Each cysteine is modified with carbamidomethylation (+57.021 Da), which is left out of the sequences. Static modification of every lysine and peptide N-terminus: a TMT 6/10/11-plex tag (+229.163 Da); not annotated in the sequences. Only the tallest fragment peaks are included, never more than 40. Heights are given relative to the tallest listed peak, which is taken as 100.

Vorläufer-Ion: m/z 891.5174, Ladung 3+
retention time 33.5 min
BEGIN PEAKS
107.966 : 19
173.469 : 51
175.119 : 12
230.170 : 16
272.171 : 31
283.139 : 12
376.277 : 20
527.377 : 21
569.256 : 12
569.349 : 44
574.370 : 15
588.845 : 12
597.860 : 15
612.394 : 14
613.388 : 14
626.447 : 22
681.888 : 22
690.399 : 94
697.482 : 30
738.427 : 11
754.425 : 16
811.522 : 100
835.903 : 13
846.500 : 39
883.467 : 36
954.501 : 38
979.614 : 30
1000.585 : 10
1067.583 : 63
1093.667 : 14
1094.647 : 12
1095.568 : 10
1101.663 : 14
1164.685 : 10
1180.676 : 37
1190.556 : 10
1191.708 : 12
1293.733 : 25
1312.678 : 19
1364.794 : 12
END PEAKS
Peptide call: VVVVANPANTNALILAENAPSIPR 99%
PTMs: only the fixed ones
Elemental formula: C116[13C]4H203N32[15N]O35
Calculated mass: 2671.5224 Da
Precursor neutral mass: 2671.530 Da
What each peak is:
175.119 y1
230.170 intact tag
272.171 y2
283.139 internal-ANP
527.377 b3
569.349 y5
626.447 b4
697.482 b5
754.425 y7
811.522 b6
883.467 y8
954.501 y9
979.614 b8
1067.583 y10
1093.667 b9
1180.676 y11
1293.733 y12
1364.794 y13

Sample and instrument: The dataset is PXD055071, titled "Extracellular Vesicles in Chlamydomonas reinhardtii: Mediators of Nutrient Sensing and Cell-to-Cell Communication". The sample was prepared from Chlamydomonas reinhardtii. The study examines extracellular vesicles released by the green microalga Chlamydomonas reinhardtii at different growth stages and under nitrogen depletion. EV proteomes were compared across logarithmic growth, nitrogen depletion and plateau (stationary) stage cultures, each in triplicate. Proteins were cut into peptides with trypsin. Acquisition: HCD on Orbitrap Fusion.